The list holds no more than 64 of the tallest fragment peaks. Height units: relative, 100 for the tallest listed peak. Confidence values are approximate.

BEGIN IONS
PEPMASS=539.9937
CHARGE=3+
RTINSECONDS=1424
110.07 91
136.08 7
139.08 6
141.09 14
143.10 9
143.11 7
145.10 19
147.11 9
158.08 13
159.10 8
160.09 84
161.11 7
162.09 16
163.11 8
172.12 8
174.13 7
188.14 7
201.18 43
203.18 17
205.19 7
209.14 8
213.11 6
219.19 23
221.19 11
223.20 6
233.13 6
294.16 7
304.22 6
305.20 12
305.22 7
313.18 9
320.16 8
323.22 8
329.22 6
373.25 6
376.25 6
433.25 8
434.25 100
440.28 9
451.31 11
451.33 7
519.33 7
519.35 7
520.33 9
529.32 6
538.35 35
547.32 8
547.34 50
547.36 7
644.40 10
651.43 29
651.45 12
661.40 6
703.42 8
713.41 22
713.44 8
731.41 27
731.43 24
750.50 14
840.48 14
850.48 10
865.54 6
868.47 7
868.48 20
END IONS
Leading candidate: [+304.2054]-EIPSHVLSK[+304.2054]
Assignment confidence: 99%
Next best: none in contention
Modified residues: an iTRAQ 8-plex tag on the N-terminus and an iTRAQ 8-plex tag on K9 | Chemical formula: C59[13C]14H124N18[15N]2O20 | Intensity explained: 43% | Source protein: Elongin-C (Eloc, P83940) | Neutral mass: 1616.959 Da
Peak labels: [(110.07, "Imm-H"), (434.25, "b1"), (529.32, "b2-H2O"), (538.35, "y2"), (547.34, "b2"), (644.40, "b3"), (651.43, "y3"), (703.42, "a4"), (713.41, "b4-H2O"), (731.43, "b4"), (750.50, "y4"), (840.48, "a5"), (850.48, "b5-H2O"), (868.48, "b5")]

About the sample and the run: The sample under study is from Mus musculus. Experimental condition: material: cultured fibroblast cells; time: 24 h treatment; medium: DMEM with 10% fetal bovine serum; mixed in run: normal NIH-3T3 and Ras-transformed NIH-3T3 cells treated with vehicle (DMSO), geldanamycin, PU-H71 or pochoxime A. The digest was prepared with trypsin. Note that the instrument was TripleTOF 5600.